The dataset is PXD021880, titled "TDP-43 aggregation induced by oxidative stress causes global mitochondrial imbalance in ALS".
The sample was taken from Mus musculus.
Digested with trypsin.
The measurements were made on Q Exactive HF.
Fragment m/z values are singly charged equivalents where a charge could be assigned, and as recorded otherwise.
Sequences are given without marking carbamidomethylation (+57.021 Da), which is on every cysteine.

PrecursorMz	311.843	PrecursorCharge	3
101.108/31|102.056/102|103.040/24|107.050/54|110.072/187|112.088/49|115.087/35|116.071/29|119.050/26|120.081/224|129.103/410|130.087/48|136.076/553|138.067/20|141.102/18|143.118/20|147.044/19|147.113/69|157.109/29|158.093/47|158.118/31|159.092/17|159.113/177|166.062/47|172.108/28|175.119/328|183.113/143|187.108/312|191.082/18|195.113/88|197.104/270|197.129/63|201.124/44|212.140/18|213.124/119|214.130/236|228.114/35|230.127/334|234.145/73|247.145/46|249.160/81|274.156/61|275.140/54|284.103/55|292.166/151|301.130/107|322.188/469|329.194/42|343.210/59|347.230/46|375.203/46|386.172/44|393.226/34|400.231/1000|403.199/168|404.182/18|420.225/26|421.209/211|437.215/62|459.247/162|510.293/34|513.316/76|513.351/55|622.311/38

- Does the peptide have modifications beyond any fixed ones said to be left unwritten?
  Negative.

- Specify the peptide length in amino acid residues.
  Its length is 8 residues.

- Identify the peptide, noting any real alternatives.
  - KYELGRPA | confident, 99%

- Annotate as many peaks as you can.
  101.108 (a1), 102.056 (imm E), 112.088 (imm R-NH3), 136.076 (imm Y), 172.108 (y3^2), 187.108 (y2), 274.156 (b2-H2O), 275.140 (b2-NH3), 292.166 (b2), 343.210 (y3), 400.231 (y4), 403.199 (b3-H2O), 404.182 (b3-NH3), 421.209 (b3), 513.316 (y5)